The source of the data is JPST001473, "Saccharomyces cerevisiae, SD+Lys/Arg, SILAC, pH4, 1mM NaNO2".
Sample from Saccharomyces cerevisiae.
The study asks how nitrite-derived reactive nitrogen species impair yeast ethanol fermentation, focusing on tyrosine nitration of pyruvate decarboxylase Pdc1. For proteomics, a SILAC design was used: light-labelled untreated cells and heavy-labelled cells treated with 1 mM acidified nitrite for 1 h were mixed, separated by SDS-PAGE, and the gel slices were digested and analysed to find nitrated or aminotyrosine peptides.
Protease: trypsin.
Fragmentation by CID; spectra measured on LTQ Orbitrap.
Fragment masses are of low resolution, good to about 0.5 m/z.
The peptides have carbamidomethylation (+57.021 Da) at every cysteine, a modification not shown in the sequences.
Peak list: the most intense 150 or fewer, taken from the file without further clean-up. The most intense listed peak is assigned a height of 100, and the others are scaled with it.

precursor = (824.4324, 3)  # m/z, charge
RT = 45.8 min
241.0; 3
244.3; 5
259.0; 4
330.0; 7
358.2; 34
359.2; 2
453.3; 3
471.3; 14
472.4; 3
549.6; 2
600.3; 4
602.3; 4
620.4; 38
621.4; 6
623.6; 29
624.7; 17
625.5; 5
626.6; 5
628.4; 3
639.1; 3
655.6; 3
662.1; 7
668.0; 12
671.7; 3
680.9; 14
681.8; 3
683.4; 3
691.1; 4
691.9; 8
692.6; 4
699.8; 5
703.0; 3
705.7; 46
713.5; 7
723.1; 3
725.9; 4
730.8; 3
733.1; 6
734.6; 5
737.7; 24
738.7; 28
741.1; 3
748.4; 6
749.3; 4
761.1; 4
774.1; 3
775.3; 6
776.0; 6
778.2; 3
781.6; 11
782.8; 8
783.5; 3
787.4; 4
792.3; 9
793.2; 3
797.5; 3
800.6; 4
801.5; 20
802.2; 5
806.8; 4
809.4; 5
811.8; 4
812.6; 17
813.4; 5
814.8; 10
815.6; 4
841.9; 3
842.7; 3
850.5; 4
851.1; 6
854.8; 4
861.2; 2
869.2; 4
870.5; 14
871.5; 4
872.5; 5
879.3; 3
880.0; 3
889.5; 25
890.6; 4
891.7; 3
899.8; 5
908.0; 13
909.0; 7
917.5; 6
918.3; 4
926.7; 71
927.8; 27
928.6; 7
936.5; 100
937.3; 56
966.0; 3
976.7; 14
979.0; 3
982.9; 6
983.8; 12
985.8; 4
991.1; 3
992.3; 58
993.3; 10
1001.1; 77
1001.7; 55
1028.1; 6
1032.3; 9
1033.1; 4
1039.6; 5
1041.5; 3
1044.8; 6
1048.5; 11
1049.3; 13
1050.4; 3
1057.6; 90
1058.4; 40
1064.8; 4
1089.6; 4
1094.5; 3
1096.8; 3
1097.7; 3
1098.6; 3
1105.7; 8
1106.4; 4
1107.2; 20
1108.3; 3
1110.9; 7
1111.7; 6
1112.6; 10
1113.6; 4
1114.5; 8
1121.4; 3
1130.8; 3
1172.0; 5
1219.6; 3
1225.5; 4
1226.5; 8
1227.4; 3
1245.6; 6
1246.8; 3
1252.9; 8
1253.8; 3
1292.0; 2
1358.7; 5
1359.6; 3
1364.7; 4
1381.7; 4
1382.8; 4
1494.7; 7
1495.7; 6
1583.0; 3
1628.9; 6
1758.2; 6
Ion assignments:
- y2 +PK, 244.3
- y6, 620.4
- y9 +PGD, 889.5
- y10 +S, 976.7
- y11 +I, 1089.6
- y12^2 +R, 623.6
- y13^2 +D, 680.9
- y14^2 +I, 737.7
- y15^2 +K, 801.5
- y16^2 +V, 851.1
- y17^2 +N, 908.0
- y18^2 +G, 936.5
- y19^2 +E, 1001.1
- y19^3, 668.0
- y20^2 +I, 1057.6
- y20^3, 705.7
- y21^2 +V, 1107.2
- y21^3, 738.7
- y22^3 +E, 781.6
- b3 +[Acetyl]-SEV, 358.2
- b4 +I, 471.3
- b5 +E, 600.3
- b8 +GNV, 870.5
- b10 +KI, 1111.7
- b12^2 +DR, 691.9
- b14 +IS, 1583.0
- b17^2 +PGD, 926.7
- b21^2, 1114.5
- y6-18, 602.3
- y9-17, 872.5
- y19-18^2, 992.3
- b4-18, 453.3
- b20-18^2, 1032.3
- b3 isotope, 359.2
- b4 isotope, 472.4
- y6 isotope, 621.4
- y9 isotope, 890.6
Candidate: [Acetyl]-SEVIEGNVKIDRISPGDGATFPK
Assignment confidence: 99%
Modified residues: acetylation on the N-terminus
Formula: C108H175N29O37
Share of listed intensity explained: 54%
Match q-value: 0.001
Protein match: FK506-binding protein 1 (FPR1, P20081)
Taxon: Saccharomyces cerevisiae
Observed mass: 2470.275 Da
Order not shown by the fragments: P15-D17, G18-F21, P22-K23